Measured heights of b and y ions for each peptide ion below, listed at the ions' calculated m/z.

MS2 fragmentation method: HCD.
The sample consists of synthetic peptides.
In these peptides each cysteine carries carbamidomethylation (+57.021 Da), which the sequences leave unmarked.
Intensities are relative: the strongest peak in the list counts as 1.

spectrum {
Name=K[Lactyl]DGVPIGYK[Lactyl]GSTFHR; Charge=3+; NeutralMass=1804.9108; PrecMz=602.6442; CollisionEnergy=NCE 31
# peak_mz|Rel. Int.|assignment
175.119|0.26|y1
187.090|0.01|b3 2+
280.651|0.02|y4 2+
285.150|0.04|b5 2+
312.178|0.10|y2
316.150|0.25|b2
324.167|0.05|y5 2+
352.677|0.05|y6 2+
370.203|0.02|b7 2+
373.172|0.44|b3
452.735|0.17|y7 2+
459.246|0.08|y3
472.240|0.39|b4
534.267|0.06|y8 2+
560.294|0.15|y4
562.778|0.11|y9 2+
569.293|0.11|b5
619.320|0.06|y10 2+
647.326|0.14|y5
667.846|0.89|y11 2+
682.377|0.04|b6
704.347|1.00|y6
739.398|0.09|b7
803.405|0.01|y14 2+
816.407|0.01|b14 2+
902.462|0.06|b8
904.464|0.36|y7
1067.527|0.09|y8
1124.548|0.35|y9
1237.632|0.03|y10
1334.685|0.08|y11
}

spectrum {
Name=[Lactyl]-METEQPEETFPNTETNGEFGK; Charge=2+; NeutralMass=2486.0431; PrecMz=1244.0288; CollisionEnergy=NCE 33
# peak_mz|Rel. Int.|assignment
147.113|0.11|y1
204.134|0.13|y2
351.203|0.24|y3
537.267|0.12|y5
651.310|0.12|y6
752.357|0.27|y7
881.400|0.10|y8
982.448|0.10|y9
1096.491|0.10|y10
1193.543|1.00|y11
1340.612|0.19|y12
1796.797|0.24|y16
}

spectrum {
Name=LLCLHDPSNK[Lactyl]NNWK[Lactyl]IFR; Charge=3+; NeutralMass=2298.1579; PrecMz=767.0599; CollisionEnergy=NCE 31
# peak_mz|Rel. Int.|assignment
175.119|1.00|y1
227.175|0.25|b2
318.197|0.05|y4 2+
322.187|0.39|y2
411.237|0.03|y5 2+
435.271|0.57|y3
525.755|0.07|b9 2+
625.338|0.04|y8 2+
635.388|0.57|y4
637.349|0.01|b5
752.376|0.02|b6
774.402|0.04|y11 2+
821.467|0.35|y5
932.954|0.01|b14 2+
935.510|0.31|y6
936.461|0.01|b8
956.987|0.02|y14 2+
1049.553|0.23|y7
1249.669|0.17|y8
1363.712|0.02|y9
1450.744|0.05|y10
1547.797|0.08|y11
}

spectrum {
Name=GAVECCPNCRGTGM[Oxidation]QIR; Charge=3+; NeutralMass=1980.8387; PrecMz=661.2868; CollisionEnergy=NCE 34
# peak_mz|Rel. Int.|assignment
129.066|0.24|b2
175.119|1.00|y1
228.134|0.21|b3
288.203|0.36|y2
357.177|0.61|b4
888.334|0.34|b8
934.489|0.31|y8
}